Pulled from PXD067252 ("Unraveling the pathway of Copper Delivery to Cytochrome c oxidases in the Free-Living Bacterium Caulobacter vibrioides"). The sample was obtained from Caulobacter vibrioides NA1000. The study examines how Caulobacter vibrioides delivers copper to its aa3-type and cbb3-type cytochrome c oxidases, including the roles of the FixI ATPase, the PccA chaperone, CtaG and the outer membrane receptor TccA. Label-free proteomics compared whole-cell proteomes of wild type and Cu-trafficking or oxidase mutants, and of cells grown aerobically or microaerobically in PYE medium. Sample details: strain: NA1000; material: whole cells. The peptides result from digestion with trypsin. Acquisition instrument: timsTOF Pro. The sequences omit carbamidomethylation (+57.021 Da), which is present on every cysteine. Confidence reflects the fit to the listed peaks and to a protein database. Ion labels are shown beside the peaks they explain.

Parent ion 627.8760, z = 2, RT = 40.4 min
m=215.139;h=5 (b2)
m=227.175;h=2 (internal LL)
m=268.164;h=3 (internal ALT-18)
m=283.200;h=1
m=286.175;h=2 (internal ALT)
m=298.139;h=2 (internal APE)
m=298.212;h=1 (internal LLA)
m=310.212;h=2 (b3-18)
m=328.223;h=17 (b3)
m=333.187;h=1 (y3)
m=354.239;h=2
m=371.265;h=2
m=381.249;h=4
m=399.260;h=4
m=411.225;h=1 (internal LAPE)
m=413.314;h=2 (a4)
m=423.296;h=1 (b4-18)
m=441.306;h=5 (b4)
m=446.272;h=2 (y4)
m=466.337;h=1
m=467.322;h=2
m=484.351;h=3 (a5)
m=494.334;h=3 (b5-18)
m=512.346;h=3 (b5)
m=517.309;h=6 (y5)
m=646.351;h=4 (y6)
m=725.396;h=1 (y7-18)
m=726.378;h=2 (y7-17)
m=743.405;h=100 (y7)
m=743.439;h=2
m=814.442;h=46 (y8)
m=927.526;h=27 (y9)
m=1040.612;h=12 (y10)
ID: TLLLAPEALTGR
Confidence: 0.99
Other contenders: none found
Modified residues: none
Calculated monoisotopic mass: 1253.7343 Da
Precursor error: +2.5 ppm
Protein: DNA-directed RNA polymerase subunit beta (rpoB, B8GZW7)
Neutral mass: 1253.737 Da